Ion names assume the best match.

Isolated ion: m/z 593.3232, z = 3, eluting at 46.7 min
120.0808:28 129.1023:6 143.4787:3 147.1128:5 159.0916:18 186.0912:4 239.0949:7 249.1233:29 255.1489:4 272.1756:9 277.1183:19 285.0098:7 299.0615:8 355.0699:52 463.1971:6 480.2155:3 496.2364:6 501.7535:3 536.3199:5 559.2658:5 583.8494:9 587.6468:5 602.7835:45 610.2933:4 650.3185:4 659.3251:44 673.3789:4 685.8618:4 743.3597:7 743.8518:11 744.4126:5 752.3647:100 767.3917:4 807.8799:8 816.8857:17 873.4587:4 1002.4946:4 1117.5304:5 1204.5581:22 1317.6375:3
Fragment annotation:
* 120.0808 = imm(F)
* 129.1023 = y1-H2O
* 147.1128 = y1
* 480.2155 = b7++
* 587.6468 = precursor-NH3+++
* 610.2933 = b9++
Peptide call: THFHH(+57.02)NQFIIVSLK
Certainty: speculative, 10%
Close rivals: THFH(+57.02)HNQFIIVSLK [speculative, 10%]; TH(+57.02)FHHNQFIIVSLK [speculative, 10%]; (+57.02)-THFHHNQFIIVSLK [speculative, 5%]
Same sequence; the site is what is uncertain.

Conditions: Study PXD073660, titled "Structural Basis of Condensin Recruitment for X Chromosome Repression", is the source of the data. Species of origin: Caenorhabditis elegans. The sample: treatment: BS3 cross-linking; dose: 0.5 mM BS3; extract: in-gel trypsin digest of cross-linked bands. Digestion protease: trypsin. The measurements were made on Orbitrap Ascend.